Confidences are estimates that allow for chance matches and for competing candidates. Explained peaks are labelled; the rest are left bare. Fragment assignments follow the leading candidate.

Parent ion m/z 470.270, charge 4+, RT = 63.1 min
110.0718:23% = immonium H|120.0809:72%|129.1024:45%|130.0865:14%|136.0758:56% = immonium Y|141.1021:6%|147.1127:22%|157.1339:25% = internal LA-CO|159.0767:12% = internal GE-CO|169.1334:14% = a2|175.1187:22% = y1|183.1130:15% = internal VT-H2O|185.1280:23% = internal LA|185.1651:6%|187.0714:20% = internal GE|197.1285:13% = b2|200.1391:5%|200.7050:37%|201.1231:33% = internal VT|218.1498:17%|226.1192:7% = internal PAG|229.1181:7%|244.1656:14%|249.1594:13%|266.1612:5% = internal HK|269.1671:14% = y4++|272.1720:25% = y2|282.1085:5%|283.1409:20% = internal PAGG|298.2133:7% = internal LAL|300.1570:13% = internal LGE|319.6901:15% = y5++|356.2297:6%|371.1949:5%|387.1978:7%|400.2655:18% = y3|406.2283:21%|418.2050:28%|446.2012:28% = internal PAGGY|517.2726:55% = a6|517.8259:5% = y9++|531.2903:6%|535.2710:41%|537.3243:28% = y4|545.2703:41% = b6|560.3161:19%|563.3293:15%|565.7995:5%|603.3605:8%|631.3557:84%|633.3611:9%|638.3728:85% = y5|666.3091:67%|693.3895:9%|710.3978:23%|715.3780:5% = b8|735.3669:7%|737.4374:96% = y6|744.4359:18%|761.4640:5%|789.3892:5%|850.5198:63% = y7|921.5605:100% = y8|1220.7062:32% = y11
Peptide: VPAGGYLGELALVTHKPR, very strong
Molecular formula: C86H140N24O23
Calculated mass: 1877.0523 Da
Bonds covered: 13 of 17
Protein's organism: Apis mellifera
Measured neutral mass: 1877.051 Da
Further peaks fit a co-eluting peptide: KGGLFGALMESTAK (3+), giving 147.11 (y1); 218.15 (y2); 356.23 (b4); 406.23 (y4); 535.27 (y5); 560.32 (b6); 631.36 (b7); 666.31 (y6); 744.44 (b8)

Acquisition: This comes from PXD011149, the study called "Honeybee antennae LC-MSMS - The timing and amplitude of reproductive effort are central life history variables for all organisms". Biological source: Apis mellifera. Cleaved with trypsin. MS instrument: Q Exactive.